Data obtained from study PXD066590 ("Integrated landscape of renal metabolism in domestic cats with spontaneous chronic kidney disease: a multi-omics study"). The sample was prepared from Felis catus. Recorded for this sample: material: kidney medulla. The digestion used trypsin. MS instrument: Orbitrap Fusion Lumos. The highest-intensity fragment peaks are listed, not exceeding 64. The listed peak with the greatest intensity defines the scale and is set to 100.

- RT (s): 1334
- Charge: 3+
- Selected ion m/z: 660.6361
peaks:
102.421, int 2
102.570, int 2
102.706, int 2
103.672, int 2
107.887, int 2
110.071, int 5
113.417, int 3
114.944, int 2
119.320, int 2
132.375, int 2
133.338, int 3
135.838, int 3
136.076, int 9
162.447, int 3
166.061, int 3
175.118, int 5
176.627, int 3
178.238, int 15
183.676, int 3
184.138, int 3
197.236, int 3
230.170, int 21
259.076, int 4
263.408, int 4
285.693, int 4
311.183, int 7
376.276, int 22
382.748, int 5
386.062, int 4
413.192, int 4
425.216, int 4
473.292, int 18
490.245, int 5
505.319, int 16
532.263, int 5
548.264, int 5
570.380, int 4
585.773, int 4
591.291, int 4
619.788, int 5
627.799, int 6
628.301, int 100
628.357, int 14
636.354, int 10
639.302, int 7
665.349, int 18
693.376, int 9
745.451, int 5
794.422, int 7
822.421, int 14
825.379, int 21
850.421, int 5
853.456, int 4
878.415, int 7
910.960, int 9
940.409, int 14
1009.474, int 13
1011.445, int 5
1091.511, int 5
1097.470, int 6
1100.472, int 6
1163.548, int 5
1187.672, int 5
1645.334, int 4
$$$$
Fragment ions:
y1+ 376.276
y2+ 505.319
y3+ 665.349
y4+ 825.379
y4++ 413.192
y5+ 940.409
y6+ 1011.445
b2+ 473.292
b3+ 636.354
b4+ 693.376
b5+ 822.421
a5+ 794.422
precursor-CH4SO+++ 639.302
immonium Y 136.076
tag ion 230.170
Possible identities:
- DK[TMT6plex]YGEM[Oxidation]ADC[Carbamidomethyl]C[Carbamidomethyl]EK[TMT6plex] [very high, 99%]
PTMs: a TMT 6/10/11-plex tag on K2, oxidation on M6, carbamidomethylation on C9, carbamidomethylation on C10 and a TMT 6/10/11-plex tag on K12
Calculated monoisotopic mass: 1978.8840 Da
Error: +1.2 ppm
Bond coverage: 10 of 11
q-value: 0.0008
Source protein: Albumin (ALB, P49064)
Order taken from the database: D1-K2